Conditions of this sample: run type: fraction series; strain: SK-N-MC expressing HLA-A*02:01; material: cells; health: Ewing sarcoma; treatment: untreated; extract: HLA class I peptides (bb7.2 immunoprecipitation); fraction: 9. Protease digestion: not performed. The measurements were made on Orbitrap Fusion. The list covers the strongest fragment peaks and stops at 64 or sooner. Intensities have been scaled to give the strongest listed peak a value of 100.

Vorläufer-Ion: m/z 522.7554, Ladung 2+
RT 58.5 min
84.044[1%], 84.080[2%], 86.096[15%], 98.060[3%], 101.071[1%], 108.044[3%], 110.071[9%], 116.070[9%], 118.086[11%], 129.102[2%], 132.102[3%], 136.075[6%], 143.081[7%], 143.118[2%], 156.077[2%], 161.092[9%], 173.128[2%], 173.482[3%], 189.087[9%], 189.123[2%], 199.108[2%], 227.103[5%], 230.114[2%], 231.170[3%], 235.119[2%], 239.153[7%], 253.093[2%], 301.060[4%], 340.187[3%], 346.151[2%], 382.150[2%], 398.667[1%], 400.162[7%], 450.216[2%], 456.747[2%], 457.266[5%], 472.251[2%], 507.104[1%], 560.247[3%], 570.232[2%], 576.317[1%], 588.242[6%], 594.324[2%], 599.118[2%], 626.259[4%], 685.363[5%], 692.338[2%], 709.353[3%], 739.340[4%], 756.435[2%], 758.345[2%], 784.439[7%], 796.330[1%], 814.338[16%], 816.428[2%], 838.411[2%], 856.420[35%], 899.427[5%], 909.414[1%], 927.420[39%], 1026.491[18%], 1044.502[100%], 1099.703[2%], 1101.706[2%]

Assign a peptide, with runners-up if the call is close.
STFDHPELV (very strong, 99%)

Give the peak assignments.
1044.502 = p; 927.420 = b8; 856.420 = y7; 814.338 = b7; 86.096 = imm(L/I); 118.086 = y1; 110.071 = imm(H); 189.087 = b2; 161.092 = a2; 400.162 = int FDH; 588.242 = b5; 227.103 = int PE; 457.266 = y4; 899.427 = a8; 709.353 = y6; 231.170 = y2; 340.187 = int PEL; 560.247 = a5; 253.093 = int DH; 235.119 = int HP; 838.411 = y7-H2O; 594.324 = y5; 199.108 = int PE-CO; 570.232 = b5-H2O; 84.044 = imm(E-H2O); 796.330 = b7-H2O; 576.317 = y5-H2O; 909.414 = b8-H2O; 398.667 = b7-H2O(2+)

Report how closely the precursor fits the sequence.
The calculated m/z comes out at 522.7535, for an error of +3.7 ppm.

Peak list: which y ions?
y1, y2, y4, y5, y6 and y7.

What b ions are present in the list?
b2, b5, b7 and b8.